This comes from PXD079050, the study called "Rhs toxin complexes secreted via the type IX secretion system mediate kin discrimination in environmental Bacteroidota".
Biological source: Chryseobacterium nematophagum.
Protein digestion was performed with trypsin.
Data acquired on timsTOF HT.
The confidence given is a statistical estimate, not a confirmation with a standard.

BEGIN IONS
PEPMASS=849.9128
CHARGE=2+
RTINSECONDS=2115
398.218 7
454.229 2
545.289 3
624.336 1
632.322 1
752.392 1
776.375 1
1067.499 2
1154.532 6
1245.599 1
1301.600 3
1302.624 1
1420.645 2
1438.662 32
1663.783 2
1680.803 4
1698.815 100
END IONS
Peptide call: FIHFSGEEQGLYGSK
Posterior probability: 0.99
Modifications: none; Elemental formula: C78H111N19O24; Error: +3.6 ppm; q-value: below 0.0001
Fragment annotation: 454.23 = y4, 624.34 = y6, 752.39 = y7, 1067.50 = y10, 1154.53 = y11, 1301.60 = y12, 1438.66 = y13, 776.38 = y14²⁺, 398.22 = b3, 545.29 = b4, 632.32 = b5, 1245.60 = b11, 1420.65 = y13-H2O, 1698.82 = precursor